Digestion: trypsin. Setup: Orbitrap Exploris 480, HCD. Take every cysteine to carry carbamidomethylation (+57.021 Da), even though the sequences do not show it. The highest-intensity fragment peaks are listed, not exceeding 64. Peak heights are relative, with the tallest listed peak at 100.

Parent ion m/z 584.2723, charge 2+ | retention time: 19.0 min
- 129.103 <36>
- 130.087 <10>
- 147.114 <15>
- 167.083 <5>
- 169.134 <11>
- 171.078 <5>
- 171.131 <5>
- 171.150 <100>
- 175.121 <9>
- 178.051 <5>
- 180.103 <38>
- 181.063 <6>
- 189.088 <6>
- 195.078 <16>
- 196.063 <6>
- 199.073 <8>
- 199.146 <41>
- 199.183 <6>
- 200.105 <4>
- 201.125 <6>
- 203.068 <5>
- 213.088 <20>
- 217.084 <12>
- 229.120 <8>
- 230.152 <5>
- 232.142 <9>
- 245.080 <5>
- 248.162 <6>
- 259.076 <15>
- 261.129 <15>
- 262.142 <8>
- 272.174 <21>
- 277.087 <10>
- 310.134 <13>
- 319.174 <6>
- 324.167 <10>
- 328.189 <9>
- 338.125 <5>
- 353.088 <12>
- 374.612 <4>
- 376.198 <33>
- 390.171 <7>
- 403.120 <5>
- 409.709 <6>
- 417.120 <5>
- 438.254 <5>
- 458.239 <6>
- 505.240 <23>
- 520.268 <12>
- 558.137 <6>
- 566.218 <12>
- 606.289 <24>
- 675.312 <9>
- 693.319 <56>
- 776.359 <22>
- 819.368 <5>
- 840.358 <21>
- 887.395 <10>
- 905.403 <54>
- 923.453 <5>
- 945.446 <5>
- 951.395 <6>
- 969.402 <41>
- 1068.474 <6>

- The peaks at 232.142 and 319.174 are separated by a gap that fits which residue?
  The gap is 87.032, which matches serine (S), residue mass 87.032.

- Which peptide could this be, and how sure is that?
  #1 VVEM(+15.99)STEGSGR 99%

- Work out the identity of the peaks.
  175.121 (y1); 232.142 (y2); 319.174 (y3); 376.198 (y4); 505.240 (y5); 606.289 (y6); 693.319 (y7); 840.358 (y8); 969.402 (y9); 1068.474 (y10); 199.146 (b2); 328.189 (b3); 675.312 (y7-H2O); 776.359 (y8-CH4SO); 905.403 (y9-CH4SO); 951.395 (y9-H2O); 171.150 (a2); 171.078 (int. ST-H2O); 189.088 (int. ST); 201.125 (int. VE-CO); 229.120 (int. VE); 259.076 (int. EM(+15.99)-H2O); 277.087 (int. EM(+15.99))

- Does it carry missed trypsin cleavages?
  None.